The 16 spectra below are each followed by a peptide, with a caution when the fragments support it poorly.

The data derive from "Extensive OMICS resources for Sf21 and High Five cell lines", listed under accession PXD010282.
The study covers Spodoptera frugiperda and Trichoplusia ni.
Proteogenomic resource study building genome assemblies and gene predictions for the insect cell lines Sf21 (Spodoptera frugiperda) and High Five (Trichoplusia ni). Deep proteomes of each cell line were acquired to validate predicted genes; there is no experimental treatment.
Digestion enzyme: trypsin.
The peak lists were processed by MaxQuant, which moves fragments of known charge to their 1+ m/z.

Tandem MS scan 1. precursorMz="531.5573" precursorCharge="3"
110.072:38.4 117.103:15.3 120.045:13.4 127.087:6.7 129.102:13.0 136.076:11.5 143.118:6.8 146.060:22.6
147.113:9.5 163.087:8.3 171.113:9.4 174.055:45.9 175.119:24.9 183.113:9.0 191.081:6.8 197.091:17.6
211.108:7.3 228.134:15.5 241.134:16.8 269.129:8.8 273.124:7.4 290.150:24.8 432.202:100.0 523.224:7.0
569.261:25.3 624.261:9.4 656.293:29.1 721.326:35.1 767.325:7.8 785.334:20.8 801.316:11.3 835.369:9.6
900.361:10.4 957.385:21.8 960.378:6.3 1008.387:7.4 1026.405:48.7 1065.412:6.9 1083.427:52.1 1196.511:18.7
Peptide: unidentified

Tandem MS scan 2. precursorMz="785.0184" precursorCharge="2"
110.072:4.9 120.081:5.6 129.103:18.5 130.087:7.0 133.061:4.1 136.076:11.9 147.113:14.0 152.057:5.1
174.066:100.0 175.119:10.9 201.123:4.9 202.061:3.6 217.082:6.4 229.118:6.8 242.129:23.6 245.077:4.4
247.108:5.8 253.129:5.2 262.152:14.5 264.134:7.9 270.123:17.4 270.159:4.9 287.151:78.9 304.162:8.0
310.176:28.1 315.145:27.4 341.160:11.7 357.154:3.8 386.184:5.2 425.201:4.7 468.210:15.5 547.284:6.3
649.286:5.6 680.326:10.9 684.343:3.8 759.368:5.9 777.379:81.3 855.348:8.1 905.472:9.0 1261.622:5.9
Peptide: unidentified

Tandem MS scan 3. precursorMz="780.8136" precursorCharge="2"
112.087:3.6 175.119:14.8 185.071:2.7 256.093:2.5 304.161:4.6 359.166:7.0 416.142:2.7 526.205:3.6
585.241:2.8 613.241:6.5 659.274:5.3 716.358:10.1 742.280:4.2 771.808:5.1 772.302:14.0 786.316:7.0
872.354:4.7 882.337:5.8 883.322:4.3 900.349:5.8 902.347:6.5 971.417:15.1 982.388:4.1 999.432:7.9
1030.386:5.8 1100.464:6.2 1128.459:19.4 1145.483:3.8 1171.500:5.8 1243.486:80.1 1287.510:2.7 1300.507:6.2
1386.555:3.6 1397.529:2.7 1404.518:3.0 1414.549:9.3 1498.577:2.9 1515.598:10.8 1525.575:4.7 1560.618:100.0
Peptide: unknown

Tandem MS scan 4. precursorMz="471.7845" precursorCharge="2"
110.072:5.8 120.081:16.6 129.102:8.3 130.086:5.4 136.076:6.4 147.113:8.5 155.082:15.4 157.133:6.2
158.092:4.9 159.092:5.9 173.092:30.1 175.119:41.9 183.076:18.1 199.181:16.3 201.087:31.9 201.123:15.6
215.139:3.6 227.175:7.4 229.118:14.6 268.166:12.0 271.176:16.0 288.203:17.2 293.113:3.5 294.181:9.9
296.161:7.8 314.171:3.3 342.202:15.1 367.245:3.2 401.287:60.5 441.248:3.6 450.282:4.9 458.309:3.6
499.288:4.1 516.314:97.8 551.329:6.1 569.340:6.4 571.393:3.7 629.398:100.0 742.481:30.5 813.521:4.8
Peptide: EAILDIIR [high]
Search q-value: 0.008
Peak assignments: 158.09 y1-NH3, 173.09 a2, 175.12 y1, 183.08 b2-H2O, 199.18 int IL-CO, 201.09 b2, 201.12 int LD-CO, 227.18 int IL, 229.12 int LD, 271.18 y2-NH3, 288.20 y2, 296.16 b3-H2O, 314.17 b3, 342.20 int ILD, 401.29 y3, 499.29 y4-NH3, 516.31 y4, 629.40 y5, 742.48 y6, 813.52 y7

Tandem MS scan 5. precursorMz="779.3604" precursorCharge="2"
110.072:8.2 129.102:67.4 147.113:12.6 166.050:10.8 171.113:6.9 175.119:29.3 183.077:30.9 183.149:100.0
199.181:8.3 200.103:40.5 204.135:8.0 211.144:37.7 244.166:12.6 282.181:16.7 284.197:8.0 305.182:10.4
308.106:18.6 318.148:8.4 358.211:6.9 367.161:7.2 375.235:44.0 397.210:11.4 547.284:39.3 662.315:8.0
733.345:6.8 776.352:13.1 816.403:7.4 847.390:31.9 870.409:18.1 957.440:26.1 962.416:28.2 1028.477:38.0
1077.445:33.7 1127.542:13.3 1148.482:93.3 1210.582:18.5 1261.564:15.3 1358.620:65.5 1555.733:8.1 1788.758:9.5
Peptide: unassigned

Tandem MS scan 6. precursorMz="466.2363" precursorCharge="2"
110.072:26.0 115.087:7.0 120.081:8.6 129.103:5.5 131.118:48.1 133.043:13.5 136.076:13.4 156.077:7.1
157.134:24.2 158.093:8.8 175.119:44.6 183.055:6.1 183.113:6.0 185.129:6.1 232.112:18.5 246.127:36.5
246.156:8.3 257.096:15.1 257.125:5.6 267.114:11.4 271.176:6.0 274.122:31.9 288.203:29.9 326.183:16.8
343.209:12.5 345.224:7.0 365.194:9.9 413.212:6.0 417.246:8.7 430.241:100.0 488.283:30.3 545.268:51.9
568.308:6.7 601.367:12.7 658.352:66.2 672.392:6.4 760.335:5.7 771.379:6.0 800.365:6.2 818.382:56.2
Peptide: IC[Carbamidomethyl]LDSPAR [high]
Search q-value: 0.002
Peak assignments: 133.04 immonium C(cam), 158.09 y1-NH3, 175.12 y1, 246.13 a2, 246.16 y2, 274.12 b2, 326.18 y3-NH3, 343.21 y3, 413.21 y4-NH3, 430.24 y4, 545.27 y5, 658.35 y6, 800.37 y7-H2O, 818.38 y7

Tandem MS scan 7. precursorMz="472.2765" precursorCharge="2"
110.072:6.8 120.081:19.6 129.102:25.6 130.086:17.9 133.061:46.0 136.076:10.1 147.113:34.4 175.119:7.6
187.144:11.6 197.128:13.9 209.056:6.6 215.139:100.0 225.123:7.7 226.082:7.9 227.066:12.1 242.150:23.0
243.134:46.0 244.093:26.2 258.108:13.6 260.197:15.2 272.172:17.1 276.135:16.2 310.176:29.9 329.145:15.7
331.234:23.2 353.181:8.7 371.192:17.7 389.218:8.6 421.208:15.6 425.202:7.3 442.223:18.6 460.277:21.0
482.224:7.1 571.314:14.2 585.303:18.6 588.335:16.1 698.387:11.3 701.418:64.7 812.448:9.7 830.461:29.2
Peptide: LELQEAIK [low]; or LELQEALK [low]
These differ only by I and L, which have the same mass.
Peak assignments, taking the likeliest candidate: 129.10 y1-H2O, 130.09 y1-NH3, 147.11 y1, 215.14 a2, 225.12 b2-H2O, 242.15 int LQ, 243.13 b2, 258.11 int QE, 260.20 y2, 329.15 int QEA, 331.23 y3, 353.18 int ELQ-H2O, 371.19 int ELQ, 460.28 y4, 571.31 y5-NH3, 588.34 y5, 701.42 y6, 812.45 y7-H2O, 830.46 y7

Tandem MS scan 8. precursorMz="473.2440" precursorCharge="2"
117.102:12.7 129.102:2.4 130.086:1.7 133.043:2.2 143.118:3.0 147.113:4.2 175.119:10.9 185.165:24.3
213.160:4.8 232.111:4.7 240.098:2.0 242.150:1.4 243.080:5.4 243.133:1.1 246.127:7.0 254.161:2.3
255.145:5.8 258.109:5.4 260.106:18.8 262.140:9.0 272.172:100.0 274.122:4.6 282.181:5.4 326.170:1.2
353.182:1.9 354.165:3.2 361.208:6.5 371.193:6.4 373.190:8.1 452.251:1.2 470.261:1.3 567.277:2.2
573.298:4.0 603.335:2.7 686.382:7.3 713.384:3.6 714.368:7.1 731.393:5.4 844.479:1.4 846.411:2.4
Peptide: VC[Carbamidomethyl]LVSDPR [fairly high]
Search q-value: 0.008
Peak assignments: 133.04 immonium C(cam), 175.12 y1, 185.17 int LV-CO, 213.16 int LV, 232.11 a2, 246.13 int C[Carbamidomethyl]L-CO, 254.16 y2-H2O, 255.15 y2-NH3, 260.11 b2, 272.17 y2, 274.12 int C[Carbamidomethyl]L, 373.19 b3, 573.30 y5, 686.38 y6, 846.41 y7

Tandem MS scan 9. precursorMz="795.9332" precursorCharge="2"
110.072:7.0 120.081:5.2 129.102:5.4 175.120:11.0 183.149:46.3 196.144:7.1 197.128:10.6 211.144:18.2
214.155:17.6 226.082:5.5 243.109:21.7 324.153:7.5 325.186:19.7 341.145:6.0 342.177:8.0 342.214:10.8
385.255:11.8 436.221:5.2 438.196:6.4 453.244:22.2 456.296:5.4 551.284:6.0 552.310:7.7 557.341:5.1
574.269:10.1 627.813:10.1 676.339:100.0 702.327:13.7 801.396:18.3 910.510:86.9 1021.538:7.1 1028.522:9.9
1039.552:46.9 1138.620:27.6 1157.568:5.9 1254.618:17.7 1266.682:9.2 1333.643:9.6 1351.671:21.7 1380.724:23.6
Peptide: unidentified

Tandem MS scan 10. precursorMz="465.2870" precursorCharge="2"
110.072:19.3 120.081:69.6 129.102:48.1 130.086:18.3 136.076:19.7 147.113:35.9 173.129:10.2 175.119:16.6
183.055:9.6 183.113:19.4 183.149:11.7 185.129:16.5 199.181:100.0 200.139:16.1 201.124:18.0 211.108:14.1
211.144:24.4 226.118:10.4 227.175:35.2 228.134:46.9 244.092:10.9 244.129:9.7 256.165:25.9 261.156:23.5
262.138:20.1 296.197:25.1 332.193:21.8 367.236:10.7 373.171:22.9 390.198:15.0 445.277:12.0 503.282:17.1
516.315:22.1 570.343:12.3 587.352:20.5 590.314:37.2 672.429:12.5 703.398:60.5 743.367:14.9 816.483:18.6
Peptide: ILLSLQDK [high]
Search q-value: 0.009
Peak assignments: 129.10 y1-H2O, 130.09 y1-NH3, 147.11 y1, 173.13 int LS-CO, 183.11 int LS-H2O, 199.18 a2, 201.12 int LS, 227.18 b2, 244.09 int QD, 244.13 y2-H2O, 262.14 y2, 373.17 y3-NH3, 390.20 y3, 503.28 y4, 590.31 y5, 703.40 y6, 816.48 y7

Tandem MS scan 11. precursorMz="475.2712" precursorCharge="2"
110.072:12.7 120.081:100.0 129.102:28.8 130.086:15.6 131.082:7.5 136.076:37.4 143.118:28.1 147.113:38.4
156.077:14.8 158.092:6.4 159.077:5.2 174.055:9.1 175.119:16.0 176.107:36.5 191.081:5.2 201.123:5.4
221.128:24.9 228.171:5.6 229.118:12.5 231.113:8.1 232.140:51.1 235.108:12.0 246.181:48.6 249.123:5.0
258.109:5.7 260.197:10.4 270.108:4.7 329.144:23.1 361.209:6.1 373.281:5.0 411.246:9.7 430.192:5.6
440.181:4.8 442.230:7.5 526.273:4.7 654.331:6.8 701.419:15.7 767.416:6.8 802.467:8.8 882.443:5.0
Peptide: FTAEQILK [fairly high]
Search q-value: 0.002
Peak assignments: 120.08 immonium F, 129.10 y1-H2O, 130.09 y1-NH3, 147.11 y1, 221.13 a2, 231.11 b2-H2O, 249.12 b2, 260.20 y2, 329.14 int AEQ, 373.28 y3, 430.19 int TAEQ, 442.23 int AEQI, 701.42 y6, 802.47 y7

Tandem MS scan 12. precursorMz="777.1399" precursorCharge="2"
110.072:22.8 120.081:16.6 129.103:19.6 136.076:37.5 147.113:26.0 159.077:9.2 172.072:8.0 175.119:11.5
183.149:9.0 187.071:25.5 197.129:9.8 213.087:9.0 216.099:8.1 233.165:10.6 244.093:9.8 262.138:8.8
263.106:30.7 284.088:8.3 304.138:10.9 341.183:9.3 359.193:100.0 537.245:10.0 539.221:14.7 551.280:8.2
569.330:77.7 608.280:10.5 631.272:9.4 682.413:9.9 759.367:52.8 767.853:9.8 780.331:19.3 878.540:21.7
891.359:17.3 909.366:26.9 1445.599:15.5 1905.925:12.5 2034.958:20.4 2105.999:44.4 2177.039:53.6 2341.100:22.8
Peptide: unknown

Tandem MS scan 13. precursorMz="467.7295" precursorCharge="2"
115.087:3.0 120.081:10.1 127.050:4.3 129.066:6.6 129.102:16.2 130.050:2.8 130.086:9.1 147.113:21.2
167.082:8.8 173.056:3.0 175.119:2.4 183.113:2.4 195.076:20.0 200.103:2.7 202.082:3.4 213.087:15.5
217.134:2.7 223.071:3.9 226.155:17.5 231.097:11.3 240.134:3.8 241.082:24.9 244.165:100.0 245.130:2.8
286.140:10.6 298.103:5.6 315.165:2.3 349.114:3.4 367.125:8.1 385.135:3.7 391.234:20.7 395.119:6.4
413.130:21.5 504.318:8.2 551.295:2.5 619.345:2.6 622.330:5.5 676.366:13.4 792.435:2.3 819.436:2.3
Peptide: EEGDLFPK [high]
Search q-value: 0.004 | From protein: Aldo-keto reductase family 1 member B1-like isoform X1 (LOC118278850, A0A9R0DHP9) | Organism: Spodoptera frugiperda
Peak assignments: 120.08 immonium F, 129.10 y1-H2O, 130.09 y1-NH3, 147.11 y1, 173.06 int GD, 217.13 int FP-CO, 226.16 y2-H2O, 231.10 a2, 241.08 b2-H2O, 244.17 y2, 245.13 int FP, 286.14 int GDL, 298.10 b3-H2O, 391.23 y3, 413.13 b4-H2O, 504.32 y4, 619.35 y5, 676.37 y6

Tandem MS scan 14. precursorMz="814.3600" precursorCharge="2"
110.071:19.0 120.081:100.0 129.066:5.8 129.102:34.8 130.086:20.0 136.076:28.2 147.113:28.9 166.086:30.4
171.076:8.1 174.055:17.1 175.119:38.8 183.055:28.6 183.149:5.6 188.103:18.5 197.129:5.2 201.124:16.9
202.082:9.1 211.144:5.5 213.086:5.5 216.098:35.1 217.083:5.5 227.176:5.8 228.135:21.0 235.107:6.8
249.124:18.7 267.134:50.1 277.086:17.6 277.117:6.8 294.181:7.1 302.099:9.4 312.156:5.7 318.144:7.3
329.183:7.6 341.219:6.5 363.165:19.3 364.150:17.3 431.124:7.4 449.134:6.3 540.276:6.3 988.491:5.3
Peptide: none found

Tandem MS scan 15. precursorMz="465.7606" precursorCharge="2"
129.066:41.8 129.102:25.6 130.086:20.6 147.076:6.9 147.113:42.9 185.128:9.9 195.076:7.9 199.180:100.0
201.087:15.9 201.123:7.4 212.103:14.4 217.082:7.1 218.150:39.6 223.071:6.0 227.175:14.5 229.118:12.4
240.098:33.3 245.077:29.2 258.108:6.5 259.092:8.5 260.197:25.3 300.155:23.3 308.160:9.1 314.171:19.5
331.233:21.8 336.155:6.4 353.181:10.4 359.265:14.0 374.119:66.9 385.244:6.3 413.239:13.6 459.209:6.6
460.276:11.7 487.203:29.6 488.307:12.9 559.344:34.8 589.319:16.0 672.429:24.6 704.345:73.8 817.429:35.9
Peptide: LLDEEIAK [high]
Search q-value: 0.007
Peak assignments: 129.10 y1-H2O, 130.09 y1-NH3, 147.11 y1, 185.13 int IA, 199.18 a2, 201.12 y2-NH3, 217.08 int DE-CO, 218.15 y2, 227.18 b2, 229.12 int LD, 245.08 int DE, 259.09 int EE, 314.17 int EIA, 331.23 y3, 374.12 int DEE, 460.28 y4, 487.20 int LDEE, 589.32 y5, 704.35 y6, 817.43 y7

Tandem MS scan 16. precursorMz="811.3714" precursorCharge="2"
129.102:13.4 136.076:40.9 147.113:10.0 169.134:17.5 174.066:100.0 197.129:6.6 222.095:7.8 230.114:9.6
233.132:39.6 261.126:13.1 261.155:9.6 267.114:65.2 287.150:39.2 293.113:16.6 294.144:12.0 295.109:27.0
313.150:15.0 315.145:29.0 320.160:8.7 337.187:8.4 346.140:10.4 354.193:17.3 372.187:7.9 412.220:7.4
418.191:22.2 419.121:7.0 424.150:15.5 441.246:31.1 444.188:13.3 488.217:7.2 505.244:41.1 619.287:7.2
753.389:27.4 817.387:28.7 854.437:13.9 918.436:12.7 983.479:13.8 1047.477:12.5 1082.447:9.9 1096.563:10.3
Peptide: no confident match